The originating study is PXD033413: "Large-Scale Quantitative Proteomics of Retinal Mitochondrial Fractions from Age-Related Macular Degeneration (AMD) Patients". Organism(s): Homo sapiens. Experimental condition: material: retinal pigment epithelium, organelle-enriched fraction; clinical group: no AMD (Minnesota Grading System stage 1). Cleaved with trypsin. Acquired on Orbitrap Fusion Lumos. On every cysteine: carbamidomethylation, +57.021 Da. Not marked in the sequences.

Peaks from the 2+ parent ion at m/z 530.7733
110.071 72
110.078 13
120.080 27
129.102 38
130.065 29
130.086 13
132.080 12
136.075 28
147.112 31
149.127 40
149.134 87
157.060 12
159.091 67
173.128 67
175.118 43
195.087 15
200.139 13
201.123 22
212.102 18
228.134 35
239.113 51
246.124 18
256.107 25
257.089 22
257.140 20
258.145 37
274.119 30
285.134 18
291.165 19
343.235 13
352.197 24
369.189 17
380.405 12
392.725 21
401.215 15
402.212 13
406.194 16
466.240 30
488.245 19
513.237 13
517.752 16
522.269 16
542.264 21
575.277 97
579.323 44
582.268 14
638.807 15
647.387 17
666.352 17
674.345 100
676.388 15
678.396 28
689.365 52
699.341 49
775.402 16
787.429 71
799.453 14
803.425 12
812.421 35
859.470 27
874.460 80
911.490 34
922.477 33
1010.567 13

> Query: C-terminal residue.
Arginine, R.

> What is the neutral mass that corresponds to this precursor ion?
1059.532 Da, calculated as (m/z − 1.00728) × 2.

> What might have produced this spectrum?
WSIVSSPER
Certainty: 99%

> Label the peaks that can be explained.
159.091 -> imm W, 175.118 -> y_1, 246.124 -> a_2, 256.107 -> b_2-18, 274.119 -> b_2, 369.189 -> b_3-18, 401.215 -> y_3, 488.245 -> y_4, 575.277 -> y_5, 674.345 -> y_6, 787.429 -> y_7, 874.460 -> y_8

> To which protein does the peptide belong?
Tyrosine-protein phosphatase non-receptor type 13 (PTPN13, Q12923), residues 1081 to 1089.

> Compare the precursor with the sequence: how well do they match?
The calculated m/z is 530.7747, so the error is -2.7 ppm.

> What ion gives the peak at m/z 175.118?
m/z 175.118 = y_1; the last residue (R), charge 1+.